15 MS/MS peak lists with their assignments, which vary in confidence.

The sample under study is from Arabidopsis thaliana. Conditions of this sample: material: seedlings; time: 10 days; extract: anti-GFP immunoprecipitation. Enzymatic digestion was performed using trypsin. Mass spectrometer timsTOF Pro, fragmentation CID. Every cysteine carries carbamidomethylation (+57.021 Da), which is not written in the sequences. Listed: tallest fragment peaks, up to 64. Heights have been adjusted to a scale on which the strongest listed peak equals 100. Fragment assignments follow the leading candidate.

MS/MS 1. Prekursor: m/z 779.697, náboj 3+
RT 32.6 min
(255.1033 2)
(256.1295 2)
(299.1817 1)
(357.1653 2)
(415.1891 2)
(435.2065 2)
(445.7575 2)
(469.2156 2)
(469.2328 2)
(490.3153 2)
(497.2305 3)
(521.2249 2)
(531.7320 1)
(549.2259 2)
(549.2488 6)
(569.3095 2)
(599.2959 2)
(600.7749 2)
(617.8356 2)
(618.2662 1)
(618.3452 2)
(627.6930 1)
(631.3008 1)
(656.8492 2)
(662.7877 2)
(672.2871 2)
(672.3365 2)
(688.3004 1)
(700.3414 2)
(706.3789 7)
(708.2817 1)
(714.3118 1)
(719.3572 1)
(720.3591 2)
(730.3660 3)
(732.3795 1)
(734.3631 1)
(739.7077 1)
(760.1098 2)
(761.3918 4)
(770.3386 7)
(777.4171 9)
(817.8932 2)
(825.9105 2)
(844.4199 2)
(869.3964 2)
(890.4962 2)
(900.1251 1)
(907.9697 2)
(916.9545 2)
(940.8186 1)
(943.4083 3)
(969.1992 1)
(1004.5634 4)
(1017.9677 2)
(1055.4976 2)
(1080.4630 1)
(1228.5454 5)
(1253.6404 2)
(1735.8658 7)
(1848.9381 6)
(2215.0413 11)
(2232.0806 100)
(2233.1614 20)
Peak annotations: none
Putative peptide: unknown

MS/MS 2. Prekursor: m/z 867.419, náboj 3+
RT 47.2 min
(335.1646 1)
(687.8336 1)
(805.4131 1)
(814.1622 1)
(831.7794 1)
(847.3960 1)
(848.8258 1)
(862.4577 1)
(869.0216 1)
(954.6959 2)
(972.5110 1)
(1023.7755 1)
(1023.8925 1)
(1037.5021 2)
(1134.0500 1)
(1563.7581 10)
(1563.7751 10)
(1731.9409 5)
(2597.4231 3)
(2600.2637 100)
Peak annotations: none
Putative peptide: unassigned

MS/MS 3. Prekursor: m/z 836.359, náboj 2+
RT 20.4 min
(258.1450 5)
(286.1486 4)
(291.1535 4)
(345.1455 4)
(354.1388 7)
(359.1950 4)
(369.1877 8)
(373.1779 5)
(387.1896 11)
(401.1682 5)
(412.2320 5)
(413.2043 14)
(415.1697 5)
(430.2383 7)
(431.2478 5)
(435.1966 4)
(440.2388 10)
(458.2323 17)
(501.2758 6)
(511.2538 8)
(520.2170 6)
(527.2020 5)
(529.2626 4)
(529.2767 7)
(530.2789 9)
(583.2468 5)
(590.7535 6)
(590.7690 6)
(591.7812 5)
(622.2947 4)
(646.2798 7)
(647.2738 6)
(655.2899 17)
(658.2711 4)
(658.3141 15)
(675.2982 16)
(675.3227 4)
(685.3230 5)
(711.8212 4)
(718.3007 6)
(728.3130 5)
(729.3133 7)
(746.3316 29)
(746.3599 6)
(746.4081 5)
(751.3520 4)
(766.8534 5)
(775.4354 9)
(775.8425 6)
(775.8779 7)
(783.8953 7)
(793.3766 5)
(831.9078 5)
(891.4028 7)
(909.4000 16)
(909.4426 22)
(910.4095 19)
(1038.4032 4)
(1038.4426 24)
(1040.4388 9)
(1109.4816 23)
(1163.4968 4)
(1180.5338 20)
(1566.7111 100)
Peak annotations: none
Putative peptide: no peptide assigned

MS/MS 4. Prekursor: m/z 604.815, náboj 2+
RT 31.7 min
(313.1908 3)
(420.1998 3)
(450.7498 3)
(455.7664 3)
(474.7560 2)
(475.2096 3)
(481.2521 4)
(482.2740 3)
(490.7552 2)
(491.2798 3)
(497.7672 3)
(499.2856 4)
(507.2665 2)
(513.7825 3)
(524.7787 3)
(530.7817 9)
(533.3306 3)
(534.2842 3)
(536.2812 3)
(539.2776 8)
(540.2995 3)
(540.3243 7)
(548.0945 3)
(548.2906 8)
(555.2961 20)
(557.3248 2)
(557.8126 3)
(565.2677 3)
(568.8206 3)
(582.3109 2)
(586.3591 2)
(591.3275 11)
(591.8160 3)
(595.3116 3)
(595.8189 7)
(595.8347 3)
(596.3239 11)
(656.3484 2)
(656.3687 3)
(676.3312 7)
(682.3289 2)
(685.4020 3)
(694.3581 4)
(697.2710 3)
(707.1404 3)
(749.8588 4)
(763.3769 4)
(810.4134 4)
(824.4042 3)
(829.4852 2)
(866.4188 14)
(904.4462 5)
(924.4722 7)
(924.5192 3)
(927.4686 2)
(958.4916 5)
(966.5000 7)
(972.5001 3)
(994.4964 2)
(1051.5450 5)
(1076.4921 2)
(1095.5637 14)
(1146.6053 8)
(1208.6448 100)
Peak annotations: none
Putative peptide: no reliable match

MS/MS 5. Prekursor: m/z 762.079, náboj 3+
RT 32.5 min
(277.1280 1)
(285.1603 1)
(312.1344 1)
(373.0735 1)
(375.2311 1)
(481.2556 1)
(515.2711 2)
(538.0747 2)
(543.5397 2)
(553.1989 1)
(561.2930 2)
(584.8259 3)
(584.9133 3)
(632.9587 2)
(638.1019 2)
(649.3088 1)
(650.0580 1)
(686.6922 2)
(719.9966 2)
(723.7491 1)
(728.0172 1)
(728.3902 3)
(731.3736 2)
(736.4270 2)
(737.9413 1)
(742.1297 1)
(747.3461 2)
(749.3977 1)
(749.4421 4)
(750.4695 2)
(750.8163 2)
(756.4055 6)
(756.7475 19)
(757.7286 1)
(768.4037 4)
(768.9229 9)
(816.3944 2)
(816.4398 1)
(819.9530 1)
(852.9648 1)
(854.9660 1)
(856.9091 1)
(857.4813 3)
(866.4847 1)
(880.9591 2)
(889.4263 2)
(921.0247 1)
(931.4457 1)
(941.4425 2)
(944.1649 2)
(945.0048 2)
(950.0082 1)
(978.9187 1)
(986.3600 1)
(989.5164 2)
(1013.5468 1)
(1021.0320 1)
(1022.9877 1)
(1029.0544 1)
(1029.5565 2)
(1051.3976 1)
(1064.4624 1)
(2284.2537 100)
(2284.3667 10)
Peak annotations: 749.4421: y6, 375.2311: y6^2, 584.8259: b10^2, 768.4037: b13^2 +EHT, 880.9591: b15^2 +PQ, 756.4055: p-17^3, 2284.2537: p
Putative peptide: KVSEQQLNQLEHTPQHLVR (confidence 0.45)

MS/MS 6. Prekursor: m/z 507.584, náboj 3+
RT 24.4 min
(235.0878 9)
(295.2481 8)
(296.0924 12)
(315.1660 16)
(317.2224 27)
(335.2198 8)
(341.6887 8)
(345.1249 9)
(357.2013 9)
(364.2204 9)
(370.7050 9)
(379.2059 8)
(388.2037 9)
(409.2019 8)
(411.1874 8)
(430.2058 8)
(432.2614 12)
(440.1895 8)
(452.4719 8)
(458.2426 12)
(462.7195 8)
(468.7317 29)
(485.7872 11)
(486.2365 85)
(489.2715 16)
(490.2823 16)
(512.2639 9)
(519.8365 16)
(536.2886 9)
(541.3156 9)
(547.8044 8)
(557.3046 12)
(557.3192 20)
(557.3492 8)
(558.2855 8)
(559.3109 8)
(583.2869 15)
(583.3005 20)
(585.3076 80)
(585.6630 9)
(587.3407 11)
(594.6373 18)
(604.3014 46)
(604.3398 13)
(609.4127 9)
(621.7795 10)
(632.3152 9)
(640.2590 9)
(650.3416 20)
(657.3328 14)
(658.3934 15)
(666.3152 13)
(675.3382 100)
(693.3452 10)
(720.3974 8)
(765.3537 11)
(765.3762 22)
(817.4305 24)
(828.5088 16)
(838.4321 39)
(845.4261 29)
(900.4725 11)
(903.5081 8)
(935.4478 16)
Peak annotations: none
Putative peptide: none found

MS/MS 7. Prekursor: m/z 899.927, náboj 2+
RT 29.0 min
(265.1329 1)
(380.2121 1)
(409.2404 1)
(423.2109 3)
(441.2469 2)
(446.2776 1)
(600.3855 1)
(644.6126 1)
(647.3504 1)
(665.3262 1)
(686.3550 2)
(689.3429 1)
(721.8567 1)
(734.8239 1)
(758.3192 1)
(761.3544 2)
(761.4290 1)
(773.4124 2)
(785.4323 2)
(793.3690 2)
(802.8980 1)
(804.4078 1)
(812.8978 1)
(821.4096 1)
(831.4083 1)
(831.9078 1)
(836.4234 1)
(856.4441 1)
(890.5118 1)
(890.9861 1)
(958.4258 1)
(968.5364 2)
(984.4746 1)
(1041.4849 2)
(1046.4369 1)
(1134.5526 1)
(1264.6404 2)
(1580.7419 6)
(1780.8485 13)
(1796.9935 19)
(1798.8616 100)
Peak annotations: none
Putative peptide: none found

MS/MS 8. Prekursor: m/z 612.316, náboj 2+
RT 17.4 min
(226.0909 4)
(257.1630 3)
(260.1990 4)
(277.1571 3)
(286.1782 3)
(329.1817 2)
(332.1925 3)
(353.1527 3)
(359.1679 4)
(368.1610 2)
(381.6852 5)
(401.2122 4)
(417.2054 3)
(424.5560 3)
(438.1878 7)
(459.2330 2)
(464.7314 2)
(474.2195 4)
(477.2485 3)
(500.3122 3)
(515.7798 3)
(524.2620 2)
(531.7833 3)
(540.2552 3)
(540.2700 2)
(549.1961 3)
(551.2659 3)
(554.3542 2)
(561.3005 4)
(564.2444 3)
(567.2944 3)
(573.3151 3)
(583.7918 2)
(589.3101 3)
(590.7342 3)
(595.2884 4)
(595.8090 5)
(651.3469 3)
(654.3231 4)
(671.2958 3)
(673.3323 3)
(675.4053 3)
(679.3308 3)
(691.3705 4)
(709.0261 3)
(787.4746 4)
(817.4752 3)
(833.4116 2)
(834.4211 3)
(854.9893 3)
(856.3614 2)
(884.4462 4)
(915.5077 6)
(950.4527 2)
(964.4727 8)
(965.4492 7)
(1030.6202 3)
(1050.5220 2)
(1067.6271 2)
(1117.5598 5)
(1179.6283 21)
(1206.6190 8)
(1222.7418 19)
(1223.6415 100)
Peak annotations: none
Putative peptide: unknown

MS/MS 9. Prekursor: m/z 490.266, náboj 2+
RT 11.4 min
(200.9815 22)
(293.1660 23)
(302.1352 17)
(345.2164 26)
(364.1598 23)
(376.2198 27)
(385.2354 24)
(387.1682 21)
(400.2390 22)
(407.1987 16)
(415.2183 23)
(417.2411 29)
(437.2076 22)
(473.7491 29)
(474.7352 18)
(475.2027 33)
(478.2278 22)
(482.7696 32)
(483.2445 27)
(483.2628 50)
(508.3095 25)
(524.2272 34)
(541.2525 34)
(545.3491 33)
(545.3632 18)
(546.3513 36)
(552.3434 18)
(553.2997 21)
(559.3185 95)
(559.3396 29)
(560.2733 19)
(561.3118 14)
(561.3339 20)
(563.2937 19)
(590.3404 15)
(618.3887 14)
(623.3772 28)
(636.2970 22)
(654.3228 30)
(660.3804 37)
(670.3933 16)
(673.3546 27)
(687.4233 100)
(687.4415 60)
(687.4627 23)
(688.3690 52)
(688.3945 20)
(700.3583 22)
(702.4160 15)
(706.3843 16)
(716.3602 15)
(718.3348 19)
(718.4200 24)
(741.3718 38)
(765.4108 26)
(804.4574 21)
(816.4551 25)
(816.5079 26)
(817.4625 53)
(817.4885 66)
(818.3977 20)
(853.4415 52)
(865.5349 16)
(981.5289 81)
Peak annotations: 545.3491: y4, 687.4233: y6 +AA, 816.4551: y7 +E, 670.3933: y6-17
Putative peptide: YEAALERK (confidence 0.45)

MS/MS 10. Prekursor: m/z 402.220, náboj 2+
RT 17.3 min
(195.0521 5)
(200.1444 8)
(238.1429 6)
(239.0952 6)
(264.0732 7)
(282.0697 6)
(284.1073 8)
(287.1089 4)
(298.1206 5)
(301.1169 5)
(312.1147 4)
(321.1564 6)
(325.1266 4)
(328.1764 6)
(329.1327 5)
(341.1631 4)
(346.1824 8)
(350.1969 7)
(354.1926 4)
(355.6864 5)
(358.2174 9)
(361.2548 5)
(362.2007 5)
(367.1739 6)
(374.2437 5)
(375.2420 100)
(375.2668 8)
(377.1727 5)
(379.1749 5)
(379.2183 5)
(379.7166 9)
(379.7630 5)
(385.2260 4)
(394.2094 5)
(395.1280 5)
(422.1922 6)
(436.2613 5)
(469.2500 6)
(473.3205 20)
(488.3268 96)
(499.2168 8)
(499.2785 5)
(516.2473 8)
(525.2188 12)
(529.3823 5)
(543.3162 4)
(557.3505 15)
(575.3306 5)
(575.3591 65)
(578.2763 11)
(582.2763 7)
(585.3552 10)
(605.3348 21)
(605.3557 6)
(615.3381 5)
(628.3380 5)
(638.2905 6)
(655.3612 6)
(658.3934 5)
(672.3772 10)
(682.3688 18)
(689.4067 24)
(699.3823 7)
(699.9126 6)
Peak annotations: 375.2420: y3 +SLR, 488.3268: y4 +L, 575.3591: y5 +S, 689.4067: y6 +N, 516.2473: b5, 358.2174: y3-17, 557.3505: y5-18, 672.3772: y6-17, 298.1206: b3-18, 499.2168: b5-17
Putative peptide: NNSLSLR (confidence 0.45); alternatively NNSISLR (confidence 0.45)
Mass alone cannot separate the I and L versions.

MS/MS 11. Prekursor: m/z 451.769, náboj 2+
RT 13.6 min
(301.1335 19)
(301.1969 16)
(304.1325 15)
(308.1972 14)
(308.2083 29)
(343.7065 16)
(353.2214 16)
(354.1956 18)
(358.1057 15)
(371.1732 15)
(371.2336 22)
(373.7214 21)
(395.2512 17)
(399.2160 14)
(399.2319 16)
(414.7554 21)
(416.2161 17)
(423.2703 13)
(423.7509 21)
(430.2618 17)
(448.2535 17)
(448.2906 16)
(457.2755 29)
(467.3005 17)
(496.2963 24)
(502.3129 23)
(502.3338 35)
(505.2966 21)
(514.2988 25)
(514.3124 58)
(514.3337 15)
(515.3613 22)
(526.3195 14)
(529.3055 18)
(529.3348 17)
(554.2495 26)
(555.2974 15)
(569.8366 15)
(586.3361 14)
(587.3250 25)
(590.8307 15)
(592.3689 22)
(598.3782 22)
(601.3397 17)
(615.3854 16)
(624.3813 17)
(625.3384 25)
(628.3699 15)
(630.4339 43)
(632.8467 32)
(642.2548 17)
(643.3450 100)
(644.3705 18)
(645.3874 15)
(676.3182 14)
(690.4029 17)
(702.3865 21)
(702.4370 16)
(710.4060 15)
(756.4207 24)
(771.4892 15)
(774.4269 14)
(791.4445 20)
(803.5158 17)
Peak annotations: none
Putative peptide: no reliable match

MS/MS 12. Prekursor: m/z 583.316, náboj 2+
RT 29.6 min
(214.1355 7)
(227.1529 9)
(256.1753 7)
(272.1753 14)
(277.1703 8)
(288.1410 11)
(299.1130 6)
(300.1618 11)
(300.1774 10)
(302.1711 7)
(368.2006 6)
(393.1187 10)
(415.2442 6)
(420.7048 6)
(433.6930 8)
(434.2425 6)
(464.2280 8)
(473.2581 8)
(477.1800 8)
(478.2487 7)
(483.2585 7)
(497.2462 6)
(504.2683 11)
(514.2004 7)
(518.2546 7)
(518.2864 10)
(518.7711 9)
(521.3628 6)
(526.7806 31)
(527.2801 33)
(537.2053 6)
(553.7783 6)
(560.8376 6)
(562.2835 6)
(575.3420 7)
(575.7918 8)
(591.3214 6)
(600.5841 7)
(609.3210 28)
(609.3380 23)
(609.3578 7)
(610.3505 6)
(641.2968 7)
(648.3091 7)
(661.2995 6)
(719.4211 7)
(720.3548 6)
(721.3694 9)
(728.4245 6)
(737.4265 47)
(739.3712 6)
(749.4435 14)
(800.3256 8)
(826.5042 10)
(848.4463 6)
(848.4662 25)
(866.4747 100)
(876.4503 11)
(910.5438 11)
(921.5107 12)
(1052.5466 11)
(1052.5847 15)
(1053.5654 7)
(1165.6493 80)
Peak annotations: 609.3210: y5, 737.4265: y6 +K, 866.4747: y7 +E, 1052.5466: y8 +W, 526.7806: y8^2, 300.1774: b2 +IW, 591.3214: y5-18, 719.4211: y6-18, 848.4463: y7-18, 518.2546: y8-17^2, 272.1753: a2, 527.2801: y8^2 13C
Putative peptide: IWEKLEGYK (confidence 0.85)
Matched intensity: 37%; Bonds covered: 4 of 8; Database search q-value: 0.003

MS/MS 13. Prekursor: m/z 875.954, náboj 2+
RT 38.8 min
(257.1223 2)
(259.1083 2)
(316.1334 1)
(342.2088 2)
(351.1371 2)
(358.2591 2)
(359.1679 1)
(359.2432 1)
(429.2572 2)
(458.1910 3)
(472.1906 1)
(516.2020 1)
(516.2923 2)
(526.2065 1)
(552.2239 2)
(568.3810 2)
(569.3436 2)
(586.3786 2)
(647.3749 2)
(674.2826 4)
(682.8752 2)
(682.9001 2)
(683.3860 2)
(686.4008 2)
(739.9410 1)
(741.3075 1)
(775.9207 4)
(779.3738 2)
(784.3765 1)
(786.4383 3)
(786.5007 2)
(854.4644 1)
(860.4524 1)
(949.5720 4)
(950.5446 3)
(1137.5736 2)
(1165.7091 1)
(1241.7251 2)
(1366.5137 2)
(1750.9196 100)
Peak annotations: 359.2432: y3 +IAR, 586.3786: y6 +GLG, 786.5007: y8 +LS, 647.3749: y12^2, 682.8752: y13^2 +A, 775.9207: y15^2 +GE, 458.1910: b5, 569.3436: y6-17, 1750.9196: p
Putative peptide: AEGEAESKYLSGLGIAR (confidence 0.80)

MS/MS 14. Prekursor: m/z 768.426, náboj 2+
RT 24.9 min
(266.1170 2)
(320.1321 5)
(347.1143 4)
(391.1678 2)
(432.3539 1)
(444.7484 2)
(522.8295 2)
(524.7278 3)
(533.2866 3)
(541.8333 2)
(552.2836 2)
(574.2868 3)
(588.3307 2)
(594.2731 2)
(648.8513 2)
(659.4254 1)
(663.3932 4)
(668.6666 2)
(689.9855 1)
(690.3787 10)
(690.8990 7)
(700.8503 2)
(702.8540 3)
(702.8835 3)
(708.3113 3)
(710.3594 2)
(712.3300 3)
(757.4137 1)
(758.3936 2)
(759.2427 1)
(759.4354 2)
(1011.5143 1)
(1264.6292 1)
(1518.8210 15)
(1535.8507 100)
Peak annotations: none
Putative peptide: unknown

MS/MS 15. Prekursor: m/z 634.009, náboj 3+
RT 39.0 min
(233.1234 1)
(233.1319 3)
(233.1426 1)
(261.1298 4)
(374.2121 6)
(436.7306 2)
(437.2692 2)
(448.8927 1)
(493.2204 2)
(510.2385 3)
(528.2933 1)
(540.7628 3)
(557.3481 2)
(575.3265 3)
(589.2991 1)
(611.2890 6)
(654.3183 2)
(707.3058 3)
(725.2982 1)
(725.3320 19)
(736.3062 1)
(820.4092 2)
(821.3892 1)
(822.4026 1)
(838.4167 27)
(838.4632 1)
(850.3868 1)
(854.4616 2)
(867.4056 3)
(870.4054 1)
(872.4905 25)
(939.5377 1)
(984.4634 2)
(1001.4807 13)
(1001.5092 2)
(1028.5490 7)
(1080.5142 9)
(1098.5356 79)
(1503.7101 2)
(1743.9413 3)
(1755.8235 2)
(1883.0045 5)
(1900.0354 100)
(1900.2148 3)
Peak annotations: none
Putative peptide: unknown